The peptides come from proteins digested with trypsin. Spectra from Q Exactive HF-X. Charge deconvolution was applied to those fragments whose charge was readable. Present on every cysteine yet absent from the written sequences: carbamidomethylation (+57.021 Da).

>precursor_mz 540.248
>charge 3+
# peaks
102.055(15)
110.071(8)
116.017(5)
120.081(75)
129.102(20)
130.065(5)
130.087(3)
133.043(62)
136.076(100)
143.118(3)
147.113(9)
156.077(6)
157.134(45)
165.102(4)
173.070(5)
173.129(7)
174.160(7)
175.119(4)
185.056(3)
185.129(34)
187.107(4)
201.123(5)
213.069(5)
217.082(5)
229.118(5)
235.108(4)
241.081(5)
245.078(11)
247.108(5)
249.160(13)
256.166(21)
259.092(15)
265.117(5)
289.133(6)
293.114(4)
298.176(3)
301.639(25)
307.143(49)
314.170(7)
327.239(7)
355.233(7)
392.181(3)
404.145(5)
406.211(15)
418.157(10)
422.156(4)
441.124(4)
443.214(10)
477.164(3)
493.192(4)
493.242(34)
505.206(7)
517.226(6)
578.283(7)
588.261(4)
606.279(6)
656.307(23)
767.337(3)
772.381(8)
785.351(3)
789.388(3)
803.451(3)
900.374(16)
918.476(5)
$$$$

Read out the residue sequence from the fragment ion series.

Precursor (3+) at m/z 540.248: neutral mass 1617.722 Da.

y-ion ladder, read starting at the C-terminus, from H2O plus a proton (19.018):
y1 147.113: +128.095 = K
y2 307.143: +160.030 = C(+57.02)
y3 406.211: +99.068 = V
y4 493.242: +87.031 = S
y5 656.307: +163.065 = Y
y6 785.351: +129.044 = E
y7 900.374: +115.023 = D
The gap from the last y ion to the whole peptide (MH+) is 718.36, which corresponds to a gap that this step does not resolve

b series (read from the N-terminus; start 1.007, a proton):
b2 185.129: +184.122 = perhaps A + L/I (order unknown)
b3 314.170: +129.041 = E
b4 443.214: +129.044 = E
b5 606.279: +163.065 = Y

Across the two ladders, b 606.279 to the complement of y 900.374: 113.08 = L/I

From these steps alone: <184.122>EEYLDEYSVCK. L stands for leucine or isoleucine, which have the same mass.

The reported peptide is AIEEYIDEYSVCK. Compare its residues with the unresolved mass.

184.122 Da is AI, whose residues add up to 184.121.
The whole peptide comes to 1617.723 Da, against 1617.722 measured.

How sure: confident
Identified fragments: y1 at 147.113, y2 at 307.143, y3 at 406.211, y4 at 493.242, y5 at 656.307, y6 at 785.351, y7 at 900.374, b2 at 185.129, b3 at 314.170, b4 at 443.214, b5 at 606.279, y1-18 at 129.102, y1-17 at 130.087, y2-18 at 289.133, y6-18 at 767.337, b5-18 at 588.261, a2 at 157.134, a5 at 578.283, int. SV at 187.107, int. ID-28 at 201.123, int. DE-28 at 217.082, int. ID at 229.118, int. EE-18 at 241.081, int. DE at 245.078, int. EE at 259.092, int. EY-28 at 265.117, int. EY at 293.114, int. YID at 392.181, int. EEY-18 at 404.145, int. EEY at 422.156, imm(E) at 102.055, imm(C(cam)) at 133.043, imm(Y) at 136.076